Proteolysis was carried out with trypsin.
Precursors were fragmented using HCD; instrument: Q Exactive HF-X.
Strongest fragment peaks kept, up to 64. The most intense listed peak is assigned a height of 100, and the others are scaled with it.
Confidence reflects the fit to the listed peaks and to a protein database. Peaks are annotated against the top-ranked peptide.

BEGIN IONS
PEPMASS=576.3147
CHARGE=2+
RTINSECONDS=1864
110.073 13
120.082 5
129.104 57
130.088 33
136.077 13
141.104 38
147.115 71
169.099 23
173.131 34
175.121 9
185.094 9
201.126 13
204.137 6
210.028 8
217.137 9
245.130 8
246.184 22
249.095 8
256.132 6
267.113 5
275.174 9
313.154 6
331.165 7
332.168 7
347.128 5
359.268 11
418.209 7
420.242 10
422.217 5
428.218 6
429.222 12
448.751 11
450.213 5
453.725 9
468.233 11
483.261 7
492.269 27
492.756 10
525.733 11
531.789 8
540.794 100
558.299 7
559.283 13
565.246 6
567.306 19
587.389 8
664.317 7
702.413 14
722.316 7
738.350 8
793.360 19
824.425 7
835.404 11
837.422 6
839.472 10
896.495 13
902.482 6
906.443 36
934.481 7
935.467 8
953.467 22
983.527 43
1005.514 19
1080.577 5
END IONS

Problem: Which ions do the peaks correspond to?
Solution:
147.12: y1
246.18: y2
359.27: y3
587.39: y5
702.41: y6
839.47: y7
420.24: y7++
896.50: y8
448.75: y8++
983.53: y9
492.27: y9++
1080.58: y10
540.79: y10++
169.10: b2
256.13: b3
313.15: b4
450.21: b5
565.25: b6
664.32: b7
793.36: b8
906.44: b9
453.73: b9++
1005.51: b10
129.10: y1-H2O
130.09: y1-NH3
483.26: y9-H2O++
531.79: y10-H2O++
141.10: a2
422.22: a5
567.31: prec-H2O++
185.09: int. PS
110.07: immonium H

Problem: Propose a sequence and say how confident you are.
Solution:
* APSGHDVELVK (secure)

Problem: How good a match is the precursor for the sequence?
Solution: Computed m/z 576.3064, giving +14.4 ppm error.